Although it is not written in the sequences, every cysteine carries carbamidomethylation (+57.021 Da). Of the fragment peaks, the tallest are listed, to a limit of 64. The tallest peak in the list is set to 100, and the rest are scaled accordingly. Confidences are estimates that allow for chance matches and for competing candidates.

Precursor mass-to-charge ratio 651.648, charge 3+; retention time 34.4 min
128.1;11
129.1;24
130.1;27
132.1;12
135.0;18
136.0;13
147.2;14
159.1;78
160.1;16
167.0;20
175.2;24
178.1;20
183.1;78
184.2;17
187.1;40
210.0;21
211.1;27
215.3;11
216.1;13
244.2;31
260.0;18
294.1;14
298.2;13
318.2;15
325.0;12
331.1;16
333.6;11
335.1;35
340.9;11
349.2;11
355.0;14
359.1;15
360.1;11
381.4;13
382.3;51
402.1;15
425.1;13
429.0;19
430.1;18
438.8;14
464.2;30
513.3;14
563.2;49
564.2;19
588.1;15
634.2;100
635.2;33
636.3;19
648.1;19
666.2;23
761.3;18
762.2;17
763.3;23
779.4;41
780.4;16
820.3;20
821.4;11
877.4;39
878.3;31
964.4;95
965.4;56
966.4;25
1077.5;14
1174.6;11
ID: (+27.99)-HKQEDIPISGWAVECR
Reliability: 0.65
Alternatives: HK(+27.99)QEDIPISGWAVECR [0.10]; another sequence or form [0.25]
Interpreted peaks under the best match:
159.1 imm. W
175.2 y1
294.1 b2
333.6 b5++
335.1 y2
438.8 b7++
464.2 y3
563.2 y4
564.2 y4 13C
634.2 y5
635.2 y5 13C
648.1 b5-H2O
666.2 b5
761.3 b6-H2O
779.4 b6
780.4 b6 13C
820.3 y6
821.4 y6 13C
877.4 y7
964.4 y8
965.4 y8 13C
1077.5 y9
1174.6 y10

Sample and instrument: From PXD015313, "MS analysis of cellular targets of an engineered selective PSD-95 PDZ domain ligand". The biological source of the sample is Rattus norvegicus. Enzymatic digestion was performed using trypsin. Fragment spectra were generated by HCD and measured on Orbitrap Fusion Lumos. Low-resolution MS/MS; allow 0.5 m/z on fragment masses.